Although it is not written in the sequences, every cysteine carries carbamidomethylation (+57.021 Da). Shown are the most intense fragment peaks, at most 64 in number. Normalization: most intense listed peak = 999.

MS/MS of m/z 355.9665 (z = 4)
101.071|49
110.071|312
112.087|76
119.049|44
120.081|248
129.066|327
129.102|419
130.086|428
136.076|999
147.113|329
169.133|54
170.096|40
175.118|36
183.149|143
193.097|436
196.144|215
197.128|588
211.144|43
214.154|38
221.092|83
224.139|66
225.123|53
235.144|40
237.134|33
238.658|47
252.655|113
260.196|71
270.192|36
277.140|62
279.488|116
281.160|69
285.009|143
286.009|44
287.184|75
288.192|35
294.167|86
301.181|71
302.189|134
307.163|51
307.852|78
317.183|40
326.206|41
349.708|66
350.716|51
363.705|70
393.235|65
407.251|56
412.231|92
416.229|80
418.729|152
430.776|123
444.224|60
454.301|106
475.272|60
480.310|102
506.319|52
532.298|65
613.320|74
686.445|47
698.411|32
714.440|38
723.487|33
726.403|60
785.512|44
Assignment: QIGYVHRLPPLK, probability 0.99
Calculated mass: 1419.8351 Da
Explained intensity: 47%
Bond coverage: 6 of 11
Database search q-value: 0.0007
From protein: Histidine-rich glycoprotein (hrg, A0A915VF08)
Protein positions: 438-449
Taxon: Equus caballus
Precursor neutral mass: 1419.837 Da
Ions assigned: y1 +K at 147.11, y2 +L at 260.20, y4 +PP at 454.30, y6 +RL at 723.49, y7++ +H at 430.78, y8++ +V at 480.31, y1-H2O at 129.10, y1-NH3 at 130.09, b2-H2O at 224.14, b2-NH3 at 225.12, b3-H2O at 281.16, b4-H2O at 444.22, b7-H2O++ at 418.73, b8-H2O++ at 475.27, a1 at 101.07, a2 at 214.15, int VHR at 393.24, int HRL at 407.25, int VHRL at 506.32, immonium H at 110.07, immonium R-NH3 at 112.09, immonium Y at 136.08

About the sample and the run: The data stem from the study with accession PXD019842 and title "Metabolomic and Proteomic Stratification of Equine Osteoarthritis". The sample was prepared from Equus caballus. Proteins were cut into peptides with trypsin. Instrument | Q Exactive.